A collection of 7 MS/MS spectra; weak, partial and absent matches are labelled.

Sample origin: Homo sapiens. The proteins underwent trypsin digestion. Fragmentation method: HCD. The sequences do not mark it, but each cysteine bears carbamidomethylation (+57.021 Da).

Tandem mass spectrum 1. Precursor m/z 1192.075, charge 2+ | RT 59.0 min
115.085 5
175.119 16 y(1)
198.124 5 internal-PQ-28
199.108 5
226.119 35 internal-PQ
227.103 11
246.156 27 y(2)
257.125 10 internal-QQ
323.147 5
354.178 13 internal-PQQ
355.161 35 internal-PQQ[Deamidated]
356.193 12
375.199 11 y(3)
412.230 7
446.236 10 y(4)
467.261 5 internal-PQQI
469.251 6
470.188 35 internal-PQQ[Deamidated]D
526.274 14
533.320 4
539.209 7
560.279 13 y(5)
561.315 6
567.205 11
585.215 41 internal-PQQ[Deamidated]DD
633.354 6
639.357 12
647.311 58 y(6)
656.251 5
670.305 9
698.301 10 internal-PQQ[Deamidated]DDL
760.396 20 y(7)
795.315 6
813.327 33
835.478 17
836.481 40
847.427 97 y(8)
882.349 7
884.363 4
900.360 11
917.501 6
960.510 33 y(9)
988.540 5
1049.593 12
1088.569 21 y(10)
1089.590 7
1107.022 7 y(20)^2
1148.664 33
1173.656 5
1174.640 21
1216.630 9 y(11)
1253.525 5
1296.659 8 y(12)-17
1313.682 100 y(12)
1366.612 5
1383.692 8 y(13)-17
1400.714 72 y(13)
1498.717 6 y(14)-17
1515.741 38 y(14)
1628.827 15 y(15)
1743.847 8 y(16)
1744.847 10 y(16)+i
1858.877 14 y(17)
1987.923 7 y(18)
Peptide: VAPQQ[Deamidated]DDLDSPQQISISNAEAR (90%); or VAPQ[Deamidated]QDDLDSPQQISISNAEAR (10%)
The peaks do not settle the modification site.
Elemental formula: C98H159N29O40
From protein: Laminin subunit alpha-2 (LAMA2, P24043)

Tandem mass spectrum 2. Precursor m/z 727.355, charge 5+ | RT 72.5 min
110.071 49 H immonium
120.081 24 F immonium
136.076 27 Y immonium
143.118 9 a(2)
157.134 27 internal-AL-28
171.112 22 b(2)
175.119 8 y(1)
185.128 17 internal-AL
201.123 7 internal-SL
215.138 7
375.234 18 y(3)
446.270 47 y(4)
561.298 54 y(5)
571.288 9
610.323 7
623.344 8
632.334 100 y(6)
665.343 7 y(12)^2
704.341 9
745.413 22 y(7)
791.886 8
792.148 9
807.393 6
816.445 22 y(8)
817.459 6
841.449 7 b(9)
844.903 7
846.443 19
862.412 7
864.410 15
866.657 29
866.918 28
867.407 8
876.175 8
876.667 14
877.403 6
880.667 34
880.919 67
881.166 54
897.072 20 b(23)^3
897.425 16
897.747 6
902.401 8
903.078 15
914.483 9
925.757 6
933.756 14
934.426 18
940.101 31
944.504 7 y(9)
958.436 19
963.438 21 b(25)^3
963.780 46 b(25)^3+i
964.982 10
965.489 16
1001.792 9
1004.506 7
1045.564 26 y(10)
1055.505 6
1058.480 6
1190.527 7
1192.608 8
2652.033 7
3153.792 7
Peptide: LGSSSVRPGLYHYCFM[Oxidation]APYTHFTQALADASLR (90%)
Elemental formula: C163H242N44O47S2
From protein: Huntingtin (HTT, P42858)

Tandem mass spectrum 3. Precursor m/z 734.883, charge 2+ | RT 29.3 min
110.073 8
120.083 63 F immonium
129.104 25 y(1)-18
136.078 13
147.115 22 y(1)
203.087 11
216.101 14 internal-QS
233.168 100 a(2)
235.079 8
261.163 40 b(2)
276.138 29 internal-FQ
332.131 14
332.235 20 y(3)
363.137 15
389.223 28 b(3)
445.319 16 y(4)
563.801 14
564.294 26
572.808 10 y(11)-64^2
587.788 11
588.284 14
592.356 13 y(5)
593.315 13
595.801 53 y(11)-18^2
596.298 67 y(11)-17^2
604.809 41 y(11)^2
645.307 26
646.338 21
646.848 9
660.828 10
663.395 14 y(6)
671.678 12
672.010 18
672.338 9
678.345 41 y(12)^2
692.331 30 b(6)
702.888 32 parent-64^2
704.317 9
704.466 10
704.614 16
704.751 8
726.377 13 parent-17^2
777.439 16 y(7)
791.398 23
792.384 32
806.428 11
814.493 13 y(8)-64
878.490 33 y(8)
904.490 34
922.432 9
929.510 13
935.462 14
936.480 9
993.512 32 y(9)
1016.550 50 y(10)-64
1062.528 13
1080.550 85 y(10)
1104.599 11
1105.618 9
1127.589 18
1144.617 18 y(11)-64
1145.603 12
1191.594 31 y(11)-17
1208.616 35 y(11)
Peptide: LFQSDTNAM[Oxidation]LGKK (99%)
Elemental formula: C63H105N17O21S
From protein: YEATS domain-containing protein 4 (YEATS4, O95619)

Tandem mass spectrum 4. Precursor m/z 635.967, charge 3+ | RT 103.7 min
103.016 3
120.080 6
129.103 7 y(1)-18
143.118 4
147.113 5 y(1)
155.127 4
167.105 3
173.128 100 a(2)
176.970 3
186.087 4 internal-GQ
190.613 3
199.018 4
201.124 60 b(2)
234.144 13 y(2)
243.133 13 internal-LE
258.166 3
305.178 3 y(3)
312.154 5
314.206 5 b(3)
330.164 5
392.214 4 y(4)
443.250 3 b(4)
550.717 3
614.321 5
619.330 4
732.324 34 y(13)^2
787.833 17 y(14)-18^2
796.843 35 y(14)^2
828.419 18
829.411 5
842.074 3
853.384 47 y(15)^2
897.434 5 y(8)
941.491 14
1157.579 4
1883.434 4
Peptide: SLLEGQEDHYN[Deamidated]NLSASK (80%); or SLLEGQEDHYNN[Deamidated]LSASK (15%)
The peaks do not settle the modification site.
From protein: Keratin, type I cytoskeletal 19 (KRT19, P08727)

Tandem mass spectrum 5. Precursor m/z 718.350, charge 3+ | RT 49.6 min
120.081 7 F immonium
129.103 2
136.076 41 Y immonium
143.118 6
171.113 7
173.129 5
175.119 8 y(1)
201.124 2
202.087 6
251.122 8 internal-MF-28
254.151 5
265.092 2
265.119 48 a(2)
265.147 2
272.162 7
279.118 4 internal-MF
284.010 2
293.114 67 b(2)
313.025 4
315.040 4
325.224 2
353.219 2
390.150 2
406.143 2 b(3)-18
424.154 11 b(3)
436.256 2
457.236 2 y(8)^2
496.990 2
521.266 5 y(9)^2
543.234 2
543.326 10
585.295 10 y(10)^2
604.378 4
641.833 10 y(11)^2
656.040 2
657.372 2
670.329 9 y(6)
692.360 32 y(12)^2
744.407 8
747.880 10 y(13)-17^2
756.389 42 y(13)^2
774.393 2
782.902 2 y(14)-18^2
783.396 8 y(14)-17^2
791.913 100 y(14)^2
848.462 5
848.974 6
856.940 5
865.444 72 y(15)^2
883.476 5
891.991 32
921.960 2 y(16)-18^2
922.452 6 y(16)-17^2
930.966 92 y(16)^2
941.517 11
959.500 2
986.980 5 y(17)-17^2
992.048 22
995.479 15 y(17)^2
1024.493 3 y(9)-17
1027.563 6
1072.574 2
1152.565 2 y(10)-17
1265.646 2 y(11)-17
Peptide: YEMFAQTLQQSRGFGSFR (99%)
Elemental formula: C96H141N27O28S
From protein: Transitional endoplasmic reticulum ATPase (VCP, P55072)

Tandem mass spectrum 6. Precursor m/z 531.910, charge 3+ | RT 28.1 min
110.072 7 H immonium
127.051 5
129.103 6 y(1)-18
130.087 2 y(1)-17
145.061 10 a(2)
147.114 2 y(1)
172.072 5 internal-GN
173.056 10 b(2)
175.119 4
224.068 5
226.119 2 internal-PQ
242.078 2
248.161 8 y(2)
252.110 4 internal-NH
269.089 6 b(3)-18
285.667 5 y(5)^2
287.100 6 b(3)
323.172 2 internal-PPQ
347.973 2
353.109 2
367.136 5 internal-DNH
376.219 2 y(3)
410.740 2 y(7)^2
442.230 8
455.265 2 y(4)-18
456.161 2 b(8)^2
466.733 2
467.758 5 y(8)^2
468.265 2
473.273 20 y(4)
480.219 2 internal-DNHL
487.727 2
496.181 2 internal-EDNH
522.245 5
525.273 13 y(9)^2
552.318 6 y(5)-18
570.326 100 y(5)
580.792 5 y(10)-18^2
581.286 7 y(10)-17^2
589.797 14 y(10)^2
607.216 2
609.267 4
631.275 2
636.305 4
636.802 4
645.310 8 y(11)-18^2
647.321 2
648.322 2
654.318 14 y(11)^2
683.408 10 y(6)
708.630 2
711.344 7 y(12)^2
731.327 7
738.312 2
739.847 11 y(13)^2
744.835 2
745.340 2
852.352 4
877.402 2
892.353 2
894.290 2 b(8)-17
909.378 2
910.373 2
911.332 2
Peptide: N[Deamidated]GNEEDNHLPPQTK (98%)
Elemental formula: C65H100N20O27
From protein: Protein VCF1 (VCF1, Q969W3)

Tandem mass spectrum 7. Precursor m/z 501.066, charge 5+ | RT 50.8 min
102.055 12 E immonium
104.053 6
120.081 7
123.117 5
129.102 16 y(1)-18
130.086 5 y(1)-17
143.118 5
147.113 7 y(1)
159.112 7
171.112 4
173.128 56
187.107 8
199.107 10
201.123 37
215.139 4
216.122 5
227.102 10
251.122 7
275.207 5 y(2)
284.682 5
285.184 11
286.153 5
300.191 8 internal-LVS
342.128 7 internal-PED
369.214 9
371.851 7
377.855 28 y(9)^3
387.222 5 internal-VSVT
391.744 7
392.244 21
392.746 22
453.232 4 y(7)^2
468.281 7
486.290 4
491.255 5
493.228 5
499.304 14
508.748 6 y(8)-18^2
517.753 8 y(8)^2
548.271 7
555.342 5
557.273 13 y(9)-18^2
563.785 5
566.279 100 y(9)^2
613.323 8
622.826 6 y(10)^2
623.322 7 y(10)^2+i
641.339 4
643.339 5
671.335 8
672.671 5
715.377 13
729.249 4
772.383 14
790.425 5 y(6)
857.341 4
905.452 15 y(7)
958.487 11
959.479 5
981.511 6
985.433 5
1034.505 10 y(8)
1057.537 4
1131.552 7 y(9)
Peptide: [Acetyl]-TLVSVTKEDLELPEDEEEKKK (90%)
Elemental formula: C108H181N25O42
From protein: Putative heat shock protein HSP 90-alpha A4 (HSP90AA4P, Q58FG1)